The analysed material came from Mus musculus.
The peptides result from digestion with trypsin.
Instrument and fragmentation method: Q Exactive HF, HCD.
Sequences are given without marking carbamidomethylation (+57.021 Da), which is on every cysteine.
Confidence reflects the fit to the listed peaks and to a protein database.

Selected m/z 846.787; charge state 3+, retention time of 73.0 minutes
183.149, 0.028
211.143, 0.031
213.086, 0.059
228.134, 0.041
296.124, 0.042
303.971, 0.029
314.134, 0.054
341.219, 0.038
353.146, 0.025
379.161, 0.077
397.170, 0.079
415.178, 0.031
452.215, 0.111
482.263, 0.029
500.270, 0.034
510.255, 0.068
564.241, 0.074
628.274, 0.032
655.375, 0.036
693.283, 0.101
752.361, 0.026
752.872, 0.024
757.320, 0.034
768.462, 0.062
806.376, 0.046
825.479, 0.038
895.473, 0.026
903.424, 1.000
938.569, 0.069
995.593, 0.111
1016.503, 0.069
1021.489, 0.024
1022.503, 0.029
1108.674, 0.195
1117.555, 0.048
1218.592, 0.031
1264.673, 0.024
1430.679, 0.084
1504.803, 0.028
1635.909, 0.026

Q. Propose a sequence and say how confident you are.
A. VKAENIIGLGLPDTTIPIECQEK
Confidence: 99%

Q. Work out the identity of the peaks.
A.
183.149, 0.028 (?)
211.143, 0.031 (b2-NH3)
213.086, 0.059 (internal-PD)
228.134, 0.041 (internal-NI)
296.124, 0.042 (internal-PDT-H2O)
303.971, 0.029 (?)
314.134, 0.054 (internal-PDT)
341.219, 0.038 (internal-NII)
353.146, 0.025 (?)
379.161, 0.077 (?)
397.170, 0.079 (?)
415.178, 0.031 (internal-PDTT)
452.215, 0.111 (y7 2+)
482.263, 0.029 (?)
500.270, 0.034 (?)
510.255, 0.068 (?)
564.241, 0.074 (y4)
628.274, 0.032 (internal-PIECQ)
655.375, 0.036 (b6)
693.283, 0.101 (y5)
752.361, 0.026 (?)
752.872, 0.024 (?)
757.320, 0.034 (internal-PIECQE)
768.462, 0.062 (b7)
806.376, 0.046 (y6)
825.479, 0.038 (b8)
895.473, 0.026 (?)
903.424, 1.000 (y7)
938.569, 0.069 (b9)
995.593, 0.111 (b10)
1016.503, 0.069 (y8)
1021.489, 0.024 (?)
1022.503, 0.029 (?)
1108.674, 0.195 (b11)
1117.555, 0.048 (y9)
1218.592, 0.031 (y10)
1264.673, 0.024 (?)
1430.679, 0.084 (y12)
1504.803, 0.028 (?)
1635.909, 0.026 (b16)

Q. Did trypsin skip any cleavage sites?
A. 1 skipped, after K2.

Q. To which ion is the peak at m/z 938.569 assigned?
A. At m/z 938.569: b9, corresponding to the first 9 residues (VKAENIIGL), charge 1+.

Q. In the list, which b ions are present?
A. b6, b7, b8, b9, b10, b11 and b16.